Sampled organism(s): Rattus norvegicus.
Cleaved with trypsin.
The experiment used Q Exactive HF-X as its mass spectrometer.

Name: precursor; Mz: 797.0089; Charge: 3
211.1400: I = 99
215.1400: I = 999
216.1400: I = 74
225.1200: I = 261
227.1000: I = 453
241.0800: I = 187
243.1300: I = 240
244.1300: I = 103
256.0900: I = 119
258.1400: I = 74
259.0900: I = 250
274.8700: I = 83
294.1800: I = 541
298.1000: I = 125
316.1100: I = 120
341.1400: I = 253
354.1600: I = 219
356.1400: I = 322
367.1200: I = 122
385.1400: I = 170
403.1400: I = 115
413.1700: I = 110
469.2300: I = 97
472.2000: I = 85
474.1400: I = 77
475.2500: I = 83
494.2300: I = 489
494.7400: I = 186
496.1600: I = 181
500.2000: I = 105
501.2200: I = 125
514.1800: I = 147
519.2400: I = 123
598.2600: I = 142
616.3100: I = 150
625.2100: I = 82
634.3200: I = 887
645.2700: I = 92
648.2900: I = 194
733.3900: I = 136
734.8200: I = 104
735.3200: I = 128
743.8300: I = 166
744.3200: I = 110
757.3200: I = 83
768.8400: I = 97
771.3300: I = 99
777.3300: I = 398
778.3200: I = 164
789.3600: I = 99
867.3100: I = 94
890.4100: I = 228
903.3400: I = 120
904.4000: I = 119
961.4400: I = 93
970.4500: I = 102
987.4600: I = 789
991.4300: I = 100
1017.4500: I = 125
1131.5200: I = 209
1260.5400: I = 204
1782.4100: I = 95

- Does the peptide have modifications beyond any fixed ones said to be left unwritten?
  No.

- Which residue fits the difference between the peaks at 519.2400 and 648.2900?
  A difference of 129.0500 is observed; it matches glutamate (E), residue mass 129.0426.

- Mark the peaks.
  519.2400 [y4]; 648.2900 [y5 +E]; 777.3300 [y6 +E]; 890.4100 [y7 +L]; 987.4600 [y8 +P]; 494.2300 [y8++]; 1131.5200 [y10 +GS]; 1260.5400 [y11 +E]; 743.8300 [y13++ +PE]; 243.1300 [b2 +EI]; 501.2200 [b4 +EE]; 903.3400 [b8]; 258.1400 [y2-H2O]; 970.4500 [y8-NH3]; 734.8200 [y13-H2O++]; 735.3200 [y13-NH3++]; 225.1200 [b2-H2O]; 354.1600 [b3-H2O]; 215.1400 [a2]; 227.1000 [int. EP]; 241.0800 [int. EE-H2O]; 259.0900 [int. EE]; 469.2300 [int. PLEE]; 500.2000 [int. PEEGS]

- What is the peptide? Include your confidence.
  - EIEEGDTEPEEGSPLEEENEK [very high, 99%]

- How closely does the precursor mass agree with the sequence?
  The error is +3.0 ppm, given a calculated m/z of 797.0065.